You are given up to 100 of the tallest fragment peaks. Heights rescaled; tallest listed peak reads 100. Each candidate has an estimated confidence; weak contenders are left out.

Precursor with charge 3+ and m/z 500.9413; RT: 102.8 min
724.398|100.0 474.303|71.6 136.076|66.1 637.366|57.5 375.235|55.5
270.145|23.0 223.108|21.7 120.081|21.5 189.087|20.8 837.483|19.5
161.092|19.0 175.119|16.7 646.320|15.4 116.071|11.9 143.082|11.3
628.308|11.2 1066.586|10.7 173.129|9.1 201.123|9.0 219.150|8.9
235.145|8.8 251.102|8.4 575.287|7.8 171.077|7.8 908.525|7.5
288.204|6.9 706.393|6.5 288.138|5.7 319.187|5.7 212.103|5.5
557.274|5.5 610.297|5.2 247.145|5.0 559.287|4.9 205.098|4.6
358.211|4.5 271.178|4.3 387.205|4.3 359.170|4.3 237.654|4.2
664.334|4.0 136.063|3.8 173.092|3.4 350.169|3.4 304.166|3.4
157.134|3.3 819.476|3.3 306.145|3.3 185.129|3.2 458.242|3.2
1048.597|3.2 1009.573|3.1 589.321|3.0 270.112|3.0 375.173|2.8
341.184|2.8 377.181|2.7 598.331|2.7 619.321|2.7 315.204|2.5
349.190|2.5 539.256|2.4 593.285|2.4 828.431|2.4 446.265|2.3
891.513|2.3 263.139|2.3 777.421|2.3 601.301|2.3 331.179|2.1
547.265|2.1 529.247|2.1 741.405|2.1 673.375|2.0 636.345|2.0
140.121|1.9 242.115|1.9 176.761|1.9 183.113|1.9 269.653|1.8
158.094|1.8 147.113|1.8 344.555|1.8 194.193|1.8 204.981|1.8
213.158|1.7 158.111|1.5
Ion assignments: 175.12 y1+ +R, 288.20 y2+ +L, 375.24 y3+ +S, 474.30 y4+ +V, 237.65 y4++, 637.37 y5+ +Y, 319.19 y5++, 724.40 y6+ +S, 837.48 y7+ +L, 908.53 y8+ +A, 1009.57 y9+ +T, 1066.59 y10+ +G, 189.09 b2+ +ST, 593.29 b6+, 664.33 b7+ +A, 777.42 b8+ +L, 158.09 y1-NH3+, 271.18 y2-NH3+, 358.21 y3-NH3+, 706.39 y6-H2O+, 819.48 y7-H2O+, 598.33 y11-H2O++, 171.08 b2-H2O+, 270.15 b3-H2O+, 575.29 b6-H2O+, 646.32 b7-H2O+, 161.09 a2+, 157.13 internal-AL-CO, 173.09 internal-TA, 173.13 internal-TV-CO, 183.11 internal-TV-H2O, 185.13 internal-AL, 201.12 internal-TV, 205.10 internal-FG, 219.15 internal-VF-CO, 223.11 internal-SY-CO, 235.15 internal-YV-CO, 247.15 internal-VF, 251.10 internal-SY, 263.14 internal-YV, 304.17 internal-VFG, 306.15 internal-FGT, 350.17 internal-SYV, 377.18 internal-FGTA, 120.08 F immonium, 136.08 Y immonium
Sequence: STVFGTALSYVSLR (confident)
Formula: C68H109N17O21; Theoretical neutral mass: 1499.7984 Da; Precursor error: +2.4 ppm; Share of listed intensity explained: 83%; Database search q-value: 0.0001; Neutral mass: 1499.802 Da; Order not shown by the fragments: S1-T2, V3-F4

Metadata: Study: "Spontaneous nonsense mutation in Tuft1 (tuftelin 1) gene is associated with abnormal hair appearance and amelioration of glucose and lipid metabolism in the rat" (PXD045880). The sample derives from Rattus norvegicus. Experimental condition: strain: BXH6 recombinant inbred; material: liver; genotype: Tuft1 nonsense mutant. The sample was digested using trypsin. Mass spectrometer Orbitrap Exploris 480, fragmentation HCD.